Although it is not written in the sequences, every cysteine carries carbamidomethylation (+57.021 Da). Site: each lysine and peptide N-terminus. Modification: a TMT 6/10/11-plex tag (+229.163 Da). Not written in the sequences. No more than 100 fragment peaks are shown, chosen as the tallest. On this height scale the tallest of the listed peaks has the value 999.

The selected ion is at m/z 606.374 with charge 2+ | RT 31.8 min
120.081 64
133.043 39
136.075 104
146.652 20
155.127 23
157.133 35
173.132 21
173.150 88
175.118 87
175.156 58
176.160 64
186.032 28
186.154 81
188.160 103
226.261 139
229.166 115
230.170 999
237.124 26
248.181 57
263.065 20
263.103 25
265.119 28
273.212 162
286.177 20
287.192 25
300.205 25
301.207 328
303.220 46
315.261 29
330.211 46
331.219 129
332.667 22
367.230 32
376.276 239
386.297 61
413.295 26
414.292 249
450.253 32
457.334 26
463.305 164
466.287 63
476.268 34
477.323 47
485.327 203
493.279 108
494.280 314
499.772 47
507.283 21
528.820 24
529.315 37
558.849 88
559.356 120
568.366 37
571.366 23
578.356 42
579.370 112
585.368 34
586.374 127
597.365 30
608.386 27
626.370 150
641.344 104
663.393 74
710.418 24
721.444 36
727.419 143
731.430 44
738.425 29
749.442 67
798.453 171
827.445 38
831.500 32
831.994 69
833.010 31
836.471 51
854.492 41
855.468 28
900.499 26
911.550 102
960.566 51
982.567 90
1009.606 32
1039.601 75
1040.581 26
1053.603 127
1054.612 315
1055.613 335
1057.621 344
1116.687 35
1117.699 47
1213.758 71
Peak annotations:
- 376.276: y1+ +K
- 463.305: y2+ +S
- 626.370: y3+ +Y
- 727.419: y4+ +T
- 798.453: y5+ +A
- 911.550: y6+ +L
- 301.207: b1+ +A
- 414.292: b2+ +L
- 485.327: b3+ +A
- 586.374: b4+ +T
- 749.442: b5+ +Y
- 836.471: b6+ +S
- 568.366: b4-H2O+
- 731.430: b5-H2O+
- 273.212: a1+
- 386.297: a2+
- 457.334: a3+
- 721.444: a5+
- 597.365: prec-H2O++
- 286.177: int(LAT)
- 136.075: immonium Y
- 230.170: intact tag
Best hit: ALATYSK
Match confidence: 0.99
Matched intensity: 43%
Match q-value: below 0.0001
From protein: Transcriptional-regulating factor 1 (TRERF1, Q96PN7)
Location: 901-907
Protein's organism: Homo sapiens

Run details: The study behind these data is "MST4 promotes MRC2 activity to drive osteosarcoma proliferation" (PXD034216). The sample derives from Homo sapiens. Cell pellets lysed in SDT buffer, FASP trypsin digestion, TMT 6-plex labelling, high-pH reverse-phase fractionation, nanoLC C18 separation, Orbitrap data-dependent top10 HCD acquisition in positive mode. Sample conditions: strain: SaOS-2; material: osteosarcoma cells; tmt mix: MST4 overexpression and empty vector control, three replicates each. Protein cleavage by trypsin. Spectra were recorded on Orbitrap Fusion using HCD fragmentation.